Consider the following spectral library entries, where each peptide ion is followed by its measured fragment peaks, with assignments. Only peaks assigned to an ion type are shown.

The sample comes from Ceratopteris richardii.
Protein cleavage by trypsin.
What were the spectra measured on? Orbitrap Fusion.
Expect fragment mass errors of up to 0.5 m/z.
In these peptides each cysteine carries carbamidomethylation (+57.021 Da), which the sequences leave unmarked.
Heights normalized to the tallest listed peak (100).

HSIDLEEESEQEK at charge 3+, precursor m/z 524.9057
mz=258.98 h=18 id=y2-NH3
mz=348.21 h=32 id=b6²⁺
mz=412.60 h=60 id=b7²⁺
mz=439.64 h=68 id=y7²⁺
mz=453.07 h=28 id=b4
mz=468.00 h=19 id=b8-H2O²⁺
mz=477.17 h=84 id=b8²⁺
mz=511.65 h=16 id=b9-H2O²⁺
mz=533.10 h=22 id=y4
mz=566.12 h=64 id=b5
mz=576.28 h=26 id=b10-H2O²⁺
mz=620.12 h=100 id=y5
mz=621.13 h=28 id=y5+i
mz=649.34 h=23 id=b11²⁺
mz=695.11 h=77 id=b6
mz=696.21 h=29 id=b6+i
mz=731.11 h=21 id=y6-H2O
mz=732.13 h=46 id=y6-NH3
mz=749.03 h=33 id=y6
mz=878.21 h=32 id=y7
Assignment confidence: secure, 99%

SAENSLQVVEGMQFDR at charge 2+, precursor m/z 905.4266
mz=565.25 h=37 id=y4
mz=753.27 h=98 id=y6
mz=882.24 h=71 id=y7
mz=981.32 h=100 id=y8
mz=1057.61 h=23 id=b10
mz=1080.62 h=26 id=y9
mz=1208.39 h=22 id=y10
mz=1228.51 h=21 id=b12-NH3
mz=1245.46 h=22 id=b12
mz=1246.64 h=22 id=b12+i
mz=1321.66 h=26 id=y11
mz=1502.47 h=34 id=b14-H2O
mz=1520.69 h=20 id=b14
Assignment confidence: secure, 99%

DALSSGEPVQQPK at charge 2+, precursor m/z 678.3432
mz=456.24 h=5 id=b5-H2O
mz=531.29 h=6 id=b6
mz=585.40 h=30 id=y11²⁺
mz=642.21 h=21 id=b7-H2O
mz=660.59 h=100 id=b7
mz=661.66 h=24 id=b7+i
mz=670.19 h=16 id=precursor-NH3²⁺
mz=696.43 h=26 id=y6
mz=825.55 h=9 id=y7
mz=882.43 h=26 id=y8
mz=883.42 h=10 id=y8+i
mz=984.47 h=7 id=b10
mz=985.64 h=5 id=b10+i
mz=1056.49 h=10 id=y10
mz=1112.57 h=11 id=b11
Assignment confidence: secure, 99%

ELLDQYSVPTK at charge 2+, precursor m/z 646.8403
mz=345.28 h=100 id=y3
mz=444.20 h=26 id=y4
mz=531.34 h=34 id=y5
mz=694.45 h=26 id=y6
mz=822.49 h=15 id=y7
mz=931.49 h=18 id=b8-NH3
mz=937.48 h=14 id=y8
mz=948.44 h=36 id=b8
mz=949.47 h=19 id=b8+i
mz=1050.59 h=22 id=y9
mz=1051.72 h=15 id=y9+i
Assignment confidence: secure, 99%

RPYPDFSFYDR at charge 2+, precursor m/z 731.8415
mz=629.29 h=30 id=b5
mz=687.27 h=15 id=y5
mz=722.97 h=100 id=precursor-H2O²⁺
mz=834.37 h=39 id=y6
mz=835.40 h=23 id=y6+i
mz=993.43 h=13 id=b8-NH3
mz=1010.44 h=7 id=b8
mz=1209.54 h=7 id=y9
mz=1288.54 h=15 id=b10
mz=1289.45 h=12 id=b10+i
mz=1306.59 h=12 id=y10
mz=1307.57 h=9 id=y10+i
Assignment confidence: secure, 99%

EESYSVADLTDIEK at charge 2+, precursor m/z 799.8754
mz=491.17 h=12 id=b4-H2O
mz=504.24 h=23 id=y4
mz=579.15 h=8 id=b5-NH3
mz=605.41 h=26 id=y5
mz=667.34 h=12 id=a6
mz=677.39 h=14 id=b6-H2O
mz=695.30 h=9 id=b6
mz=718.41 h=27 id=y6
mz=719.28 h=8 id=y6+i
mz=790.79 h=17 id=precursor-H2O²⁺
mz=833.46 h=48 id=y7
mz=904.47 h=100 id=y8
mz=905.38 h=51 id=y8+i
mz=1003.56 h=26 id=y9
mz=1090.58 h=38 id=y10
mz=1091.56 h=30 id=y10+i
Assignment confidence: secure, 99%